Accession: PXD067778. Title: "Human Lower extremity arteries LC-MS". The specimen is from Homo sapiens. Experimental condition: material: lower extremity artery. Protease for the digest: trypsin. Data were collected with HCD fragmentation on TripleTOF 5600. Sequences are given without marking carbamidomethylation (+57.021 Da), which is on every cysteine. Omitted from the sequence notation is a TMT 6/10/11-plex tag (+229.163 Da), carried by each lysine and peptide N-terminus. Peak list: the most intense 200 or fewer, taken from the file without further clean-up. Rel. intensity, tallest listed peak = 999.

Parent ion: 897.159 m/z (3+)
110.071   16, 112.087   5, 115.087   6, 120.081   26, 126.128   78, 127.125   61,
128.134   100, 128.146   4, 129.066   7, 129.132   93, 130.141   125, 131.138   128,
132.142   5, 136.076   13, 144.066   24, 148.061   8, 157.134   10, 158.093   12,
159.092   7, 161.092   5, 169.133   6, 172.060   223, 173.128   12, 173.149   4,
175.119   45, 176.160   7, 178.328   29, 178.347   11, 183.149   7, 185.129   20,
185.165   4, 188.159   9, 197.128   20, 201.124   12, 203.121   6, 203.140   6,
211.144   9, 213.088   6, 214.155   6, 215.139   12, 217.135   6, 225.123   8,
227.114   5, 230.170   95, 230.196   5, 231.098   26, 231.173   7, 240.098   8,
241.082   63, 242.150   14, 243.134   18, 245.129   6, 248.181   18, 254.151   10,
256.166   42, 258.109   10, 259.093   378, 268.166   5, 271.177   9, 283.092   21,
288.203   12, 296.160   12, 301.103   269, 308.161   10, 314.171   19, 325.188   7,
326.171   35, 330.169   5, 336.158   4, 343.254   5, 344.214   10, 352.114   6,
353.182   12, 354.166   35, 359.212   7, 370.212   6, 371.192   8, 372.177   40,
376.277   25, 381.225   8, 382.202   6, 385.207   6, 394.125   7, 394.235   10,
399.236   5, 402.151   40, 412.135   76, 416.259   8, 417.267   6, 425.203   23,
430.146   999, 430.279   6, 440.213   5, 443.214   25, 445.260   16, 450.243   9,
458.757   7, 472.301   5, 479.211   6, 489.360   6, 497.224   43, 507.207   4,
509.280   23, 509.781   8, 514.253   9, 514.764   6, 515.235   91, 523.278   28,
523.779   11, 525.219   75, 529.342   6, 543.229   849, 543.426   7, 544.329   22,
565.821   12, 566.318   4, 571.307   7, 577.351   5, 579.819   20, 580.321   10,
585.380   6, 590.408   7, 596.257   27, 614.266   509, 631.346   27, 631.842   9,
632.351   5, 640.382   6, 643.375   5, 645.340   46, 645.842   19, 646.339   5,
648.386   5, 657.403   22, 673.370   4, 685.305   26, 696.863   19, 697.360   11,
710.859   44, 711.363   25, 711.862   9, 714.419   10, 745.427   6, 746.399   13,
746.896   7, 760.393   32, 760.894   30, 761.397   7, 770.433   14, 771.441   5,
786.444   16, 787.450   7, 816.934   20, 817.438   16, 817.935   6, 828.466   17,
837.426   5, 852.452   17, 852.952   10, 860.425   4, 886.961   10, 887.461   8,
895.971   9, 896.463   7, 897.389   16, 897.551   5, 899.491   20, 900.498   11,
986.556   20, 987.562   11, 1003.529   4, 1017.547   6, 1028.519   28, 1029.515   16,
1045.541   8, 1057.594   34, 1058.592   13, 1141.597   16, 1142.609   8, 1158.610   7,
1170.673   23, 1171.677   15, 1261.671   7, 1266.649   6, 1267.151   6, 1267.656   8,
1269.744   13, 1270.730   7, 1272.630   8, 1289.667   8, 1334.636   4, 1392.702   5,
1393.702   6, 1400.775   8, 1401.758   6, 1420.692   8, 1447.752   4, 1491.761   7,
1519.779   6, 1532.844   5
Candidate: NTVSREELMMVLASLEQLQIR, 90%
Chemical formula: C112[13C]4H202N31[15N]O36S2
Bonds covered: 18 of 20
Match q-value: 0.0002
From protein: Laminin subunit alpha-5 (LAMA5, O15230)
Location: 1776-1796
Order not shown by the fragments: S4-R5, S14-L15
Explained peaks:
  112.087 imm R-NH3
  126.128 reporter ion
  127.125 reporter ion
  128.134 reporter ion
  129.132 reporter ion
  130.141 reporter ion
  131.138 reporter ion
  132.142 reporter ion iso1
  158.093 y1-NH3
  175.119 y1
  230.170 whole tag
  231.173 whole tag iso1
  271.177 y2-NH3
  288.203 y2
  344.214 b1
  394.235 b5^2
  399.236 y3-NH3
  416.259 y3
  417.267 a2
  445.260 b2
  450.243 b6-NH3^2
  458.757 b6^2
  514.764 b7-NH3^2
  523.278 b7^2
  523.779 b7^2 iso1
  529.342 y4
  544.329 b3
  571.307 b8-NH3^2
  579.819 b8^2
  580.321 b8^2 iso1
  640.382 y5-NH3
  645.340 b9^2
  645.842 b9^2 iso1
  646.339 b9^2 iso2
  657.403 y5
  710.859 b10^2
  711.363 b10^2 iso1
  711.862 b10^2 iso2
  760.393 b11^2
  760.894 b11^2 iso1
  761.397 b11^2 iso2
  770.433 b5-NH3
  771.441 b5-NH3 iso1
  786.444 y6
  787.450 y6 iso1
  816.934 b12^2
  817.438 b12^2 iso1
  817.935 b12^2 iso2
  852.452 b13^2
  852.952 b13^2 iso1
  886.961 b14-H2O^2
  887.461 b14-H2O^2 iso1
  986.556 y8
  987.562 y8 iso1
  1017.547 a7
  1028.519 b7-NH3
  1029.515 b7-NH3 iso1
  1045.541 b7
  1057.594 y9
  1058.592 y9 iso1
  1141.597 b8-NH3
  1142.609 b8-NH3 iso1
  1170.673 y10
  1171.677 y10 iso1
  1261.671 a9
  1269.744 y11
  1289.667 b9
  1519.779 b11